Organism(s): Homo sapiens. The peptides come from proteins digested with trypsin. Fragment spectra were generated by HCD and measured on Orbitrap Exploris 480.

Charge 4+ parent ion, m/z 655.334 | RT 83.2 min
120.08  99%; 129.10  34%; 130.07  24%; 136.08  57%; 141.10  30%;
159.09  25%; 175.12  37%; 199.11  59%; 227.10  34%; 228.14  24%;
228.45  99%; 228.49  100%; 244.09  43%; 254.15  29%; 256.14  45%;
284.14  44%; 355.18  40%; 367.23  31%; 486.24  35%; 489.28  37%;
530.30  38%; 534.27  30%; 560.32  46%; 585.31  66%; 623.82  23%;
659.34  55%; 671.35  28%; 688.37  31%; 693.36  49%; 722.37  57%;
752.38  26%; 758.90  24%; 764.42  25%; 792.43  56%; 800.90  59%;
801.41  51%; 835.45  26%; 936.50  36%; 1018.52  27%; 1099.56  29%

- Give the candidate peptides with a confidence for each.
  YPGVIYVPEPWAFYTLHVSSRH
Match confidence: secure
Other contenders: nothing close

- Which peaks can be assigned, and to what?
  120.08 immonium F
136.08 immonium Y
159.09 immonium W
199.11 internal PE-CO
227.10 internal PE
254.15 internal PGV
256.14 internal PW-CO
284.14 internal PW
355.18 internal PWA
367.23 internal PGVI
486.24 y4
530.30 b5
534.27 y13+++
585.31 y5
623.82 y10++
659.34 y11++
693.36 b6
722.37 y6
752.38 y12++
792.43 b7
800.90 y13++
835.45 y7
936.50 y8
1018.52 b9
1099.56 y9

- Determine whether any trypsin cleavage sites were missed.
  The enzyme failed to cut after R21, giving a count of 1.

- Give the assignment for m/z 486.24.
  The annotation at m/z 486.24 is y4, which stands for the last 4 residues (SSRH), charge 1+.